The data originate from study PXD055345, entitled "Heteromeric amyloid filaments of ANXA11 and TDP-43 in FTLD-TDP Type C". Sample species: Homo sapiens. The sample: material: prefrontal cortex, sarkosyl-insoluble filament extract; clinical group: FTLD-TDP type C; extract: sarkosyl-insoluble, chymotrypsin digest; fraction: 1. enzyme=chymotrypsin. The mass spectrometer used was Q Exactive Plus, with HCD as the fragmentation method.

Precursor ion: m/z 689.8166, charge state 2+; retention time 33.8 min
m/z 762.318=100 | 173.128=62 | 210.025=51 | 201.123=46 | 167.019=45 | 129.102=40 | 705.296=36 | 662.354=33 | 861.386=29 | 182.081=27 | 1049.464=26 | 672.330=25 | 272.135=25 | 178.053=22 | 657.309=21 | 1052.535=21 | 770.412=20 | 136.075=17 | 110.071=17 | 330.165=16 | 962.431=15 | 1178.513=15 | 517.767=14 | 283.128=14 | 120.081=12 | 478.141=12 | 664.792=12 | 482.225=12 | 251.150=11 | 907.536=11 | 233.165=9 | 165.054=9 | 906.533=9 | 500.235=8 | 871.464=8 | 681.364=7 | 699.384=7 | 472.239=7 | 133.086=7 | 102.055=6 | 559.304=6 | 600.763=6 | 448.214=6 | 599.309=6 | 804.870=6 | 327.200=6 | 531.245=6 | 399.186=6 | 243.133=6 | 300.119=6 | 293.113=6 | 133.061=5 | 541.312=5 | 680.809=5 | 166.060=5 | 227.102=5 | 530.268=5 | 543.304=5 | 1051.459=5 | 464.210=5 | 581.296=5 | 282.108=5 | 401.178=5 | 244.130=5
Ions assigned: y4 448.214; y6 705.296; y7 762.318; y8 861.386; y9 962.431; y10 1049.464; y11 1178.513; b2 201.123; b3 330.165; b4-H2O 399.186; b5-H2O 500.235; a2 173.128; p-H2O++ 680.809; imm(E) 102.055
Putative IDs:
1) SLESTVGPC(cam)GERS - 0.99
Share of listed intensity explained: 37%; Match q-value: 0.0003; From protein: Regulating synaptic membrane exocytosis protein 4 (RIMS4, Q9H426); Position in protein: 257-269; Taxon: Homo sapiens; Measured neutral mass: 1377.619 Da; Stretches of unproven order: S1-L2, P8-C9, G10-S13